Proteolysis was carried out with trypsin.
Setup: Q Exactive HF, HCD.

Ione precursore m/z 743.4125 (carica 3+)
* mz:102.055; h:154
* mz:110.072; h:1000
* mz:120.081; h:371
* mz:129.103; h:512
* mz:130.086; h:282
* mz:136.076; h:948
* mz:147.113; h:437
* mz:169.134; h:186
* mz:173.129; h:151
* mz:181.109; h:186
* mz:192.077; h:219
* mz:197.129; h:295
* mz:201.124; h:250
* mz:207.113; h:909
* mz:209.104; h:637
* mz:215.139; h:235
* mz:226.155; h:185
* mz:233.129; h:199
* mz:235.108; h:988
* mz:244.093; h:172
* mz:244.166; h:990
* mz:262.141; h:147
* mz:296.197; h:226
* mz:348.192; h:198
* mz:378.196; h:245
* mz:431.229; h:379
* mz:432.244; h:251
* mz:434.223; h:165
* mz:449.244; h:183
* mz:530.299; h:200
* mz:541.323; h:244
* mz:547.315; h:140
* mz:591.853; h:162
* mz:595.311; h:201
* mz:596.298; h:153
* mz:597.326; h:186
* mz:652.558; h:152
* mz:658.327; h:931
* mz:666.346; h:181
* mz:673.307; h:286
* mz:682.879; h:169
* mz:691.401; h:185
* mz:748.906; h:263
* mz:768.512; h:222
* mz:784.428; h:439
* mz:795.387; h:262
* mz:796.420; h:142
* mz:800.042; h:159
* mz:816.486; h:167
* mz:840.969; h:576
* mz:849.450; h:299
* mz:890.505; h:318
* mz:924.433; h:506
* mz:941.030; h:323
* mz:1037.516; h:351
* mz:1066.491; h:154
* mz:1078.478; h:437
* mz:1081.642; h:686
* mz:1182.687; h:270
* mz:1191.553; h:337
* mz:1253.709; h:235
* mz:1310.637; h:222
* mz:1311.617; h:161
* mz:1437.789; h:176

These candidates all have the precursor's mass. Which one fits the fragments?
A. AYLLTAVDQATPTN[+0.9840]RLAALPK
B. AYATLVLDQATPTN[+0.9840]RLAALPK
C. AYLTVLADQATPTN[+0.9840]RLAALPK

It is C, AYLTVLADQATPTN[+0.9840]RLAALPK. For the b and y ions, the match counts are 13 for A, 11 for B and 17 for C.

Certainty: very likely, 95%
Peak annotations: y1 147.113; y2 244.166; y7 768.512; y10 1081.642; y10++ 541.323; y11 1182.687; y11++ 591.853; y12 1253.709; y13++ 691.401; y14++ 748.906; y15++ 784.428; y16++ 840.969; y17++ 890.505; y18++ 941.030; b2 235.108; b3 348.192; b4 449.244; y1-H2O 129.103; y1-NH3 130.086; y2-H2O 226.155; y13-NH3++ 682.879; b4-H2O 431.229; b5-H2O 530.299; a2 207.113; internal TV-CO 173.129; internal LT-H2O 197.129; internal TV 201.124; internal LT 215.139; internal DQ 244.093; imm. Y 136.076